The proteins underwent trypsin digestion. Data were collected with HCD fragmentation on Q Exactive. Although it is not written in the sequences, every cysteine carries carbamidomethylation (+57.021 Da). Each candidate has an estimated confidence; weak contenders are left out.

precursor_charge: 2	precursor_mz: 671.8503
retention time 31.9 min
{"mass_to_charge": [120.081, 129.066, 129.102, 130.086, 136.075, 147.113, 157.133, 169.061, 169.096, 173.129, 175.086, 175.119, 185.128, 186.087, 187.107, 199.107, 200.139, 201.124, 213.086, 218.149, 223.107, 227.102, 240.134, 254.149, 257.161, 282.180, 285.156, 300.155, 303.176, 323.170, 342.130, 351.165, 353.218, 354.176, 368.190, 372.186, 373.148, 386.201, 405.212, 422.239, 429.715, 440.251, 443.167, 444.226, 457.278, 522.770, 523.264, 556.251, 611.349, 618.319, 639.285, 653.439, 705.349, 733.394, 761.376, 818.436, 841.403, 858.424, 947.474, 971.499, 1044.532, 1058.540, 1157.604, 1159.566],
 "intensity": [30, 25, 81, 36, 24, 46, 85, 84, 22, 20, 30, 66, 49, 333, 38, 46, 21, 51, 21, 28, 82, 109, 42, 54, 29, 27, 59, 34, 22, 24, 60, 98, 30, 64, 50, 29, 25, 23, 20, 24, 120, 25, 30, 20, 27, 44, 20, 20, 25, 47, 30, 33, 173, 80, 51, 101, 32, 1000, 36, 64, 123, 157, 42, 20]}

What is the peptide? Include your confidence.
GQVSLPGGCAIGAR (99%)

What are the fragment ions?
y1 (175.119), y3 (303.176), y8 (761.376), y9 (858.424), y9++ (429.715), y10 (971.499), y11 (1058.540), y12 (1157.604), b2 (186.087), b3 (285.156), b4 (372.186), y9-NH3 (841.403), b2-NH3 (169.061), b4-H2O (354.176), a3 (257.161), int(GA) (129.066), int(AI-CO) (157.133), int(VS-H2O) (169.096), int(SL-CO) (173.129), int(AI) (185.128), int(VS) (187.107), int(SL) (201.124), int(PGGCA) (443.167), int(PGGCAI) (556.251)

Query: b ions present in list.
b2, b3 and b4.

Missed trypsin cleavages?
Missed sites: 0.

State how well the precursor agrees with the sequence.
The error is +2.8 ppm, given a calculated m/z of 671.8484.

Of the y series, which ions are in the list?
y1, y3, y8, y9, y10, y11 and y12.